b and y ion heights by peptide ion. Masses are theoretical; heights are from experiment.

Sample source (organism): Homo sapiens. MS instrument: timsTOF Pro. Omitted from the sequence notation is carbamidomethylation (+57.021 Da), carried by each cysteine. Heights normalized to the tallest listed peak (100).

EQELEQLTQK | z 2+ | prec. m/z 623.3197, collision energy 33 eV
(376.219,100)[y3]  (489.303,93)[y4]  (500.235,68)[b4]  (617.362,86)[y5]
(746.404,60)[y6]  (859.488,67)[y7]  (988.531,50)[y8]  (1099.527,95)[b9]

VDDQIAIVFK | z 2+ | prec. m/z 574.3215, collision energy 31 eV
(294.181,74)[y2]  (393.250,93)[y3]  (458.188,46)[b4]  (506.334,50)[y4]
(571.272,40)[b5]  (577.371,100)[y5]  (642.309,54)[b6]  (690.455,49)[y6]
(755.393,83)[b7]  (818.513,47)[y7]  (933.540,54)[y8]  (1048.567,36)[y9]

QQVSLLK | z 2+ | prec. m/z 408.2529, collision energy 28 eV
(260.197,100)[y2]  (373.281,44)[y3]  (443.225,94)[b4]  (460.313,42)[y4]
(559.381,55)[y5]

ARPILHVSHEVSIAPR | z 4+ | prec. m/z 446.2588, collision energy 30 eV
(272.172,48)[y2]  (325.198,43)[b3]  (343.209,100)[y3]  (344.716,39)[b6++]
(394.250,32)[b7++]  (437.767,53)[b8++]  (438.282,35)[b4]  (454.751,61)[y8++]
(456.293,51)[y4]  (506.296,43)[b9++]  (543.325,65)[y5]  (551.366,74)[b5]
(570.817,63)[b10++]  (642.393,35)[y6]  (688.425,41)[b6]  (771.436,36)[y7]
(787.494,64)[b7]  (874.526,41)[b8]

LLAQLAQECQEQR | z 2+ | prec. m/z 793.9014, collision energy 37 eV
(426.271,26)[b4]  (539.355,52)[b5]  (560.279,12)[y4]  (610.392,59)[b6]
(720.309,55)[y5]  (738.451,36)[b7]  (849.352,58)[y6]  (867.493,35)[b8]
(977.411,77)[y7]  (1048.448,100)[y8]  (1161.532,61)[y9]  (1284.625,49)[b11]
(1360.627,18)[y11]  (1473.711,18)[y12]

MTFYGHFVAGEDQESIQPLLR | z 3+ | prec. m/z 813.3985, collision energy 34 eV
(233.095,39)[b2]  (313.703,59)[y5++]  (369.157,51)[b6++]  (498.340,69)[y4]
(527.744,81)[b9++]  (542.311,48)[y9++]  (543.227,29)[b4]  (599.825,49)[y10++]
(626.398,63)[y5]  (678.290,41)[b12++]  (739.482,30)[y6]  (742.319,52)[b13++]
(806.840,68)[b14++]  (826.515,100)[y7]  (851.444,48)[y15++]  (955.557,21)[y8]
(983.444,43)[b8]  (1054.481,28)[b9]  (1083.616,29)[y9]  (1103.550,64)[y19++]
(1111.503,33)[b10]  (1240.546,5)[b11]  (1355.573,18)[b12]

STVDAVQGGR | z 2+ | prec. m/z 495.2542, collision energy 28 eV
(403.182,33)[b4]  (417.220,35)[y4]  (474.219,30)[b5]  (516.289,39)[y5]
(587.326,100)[y6]  (702.353,94)[y7]  (801.421,34)[y8]

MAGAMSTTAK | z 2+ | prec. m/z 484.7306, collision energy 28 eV
(319.198,100)[y3]  (420.245,66)[y4]  (462.184,36)[b5]  (507.277,78)[y5]
(638.318,78)[y6]  (709.355,15)[y7]  (766.376,64)[y8]  (837.413,79)[y9]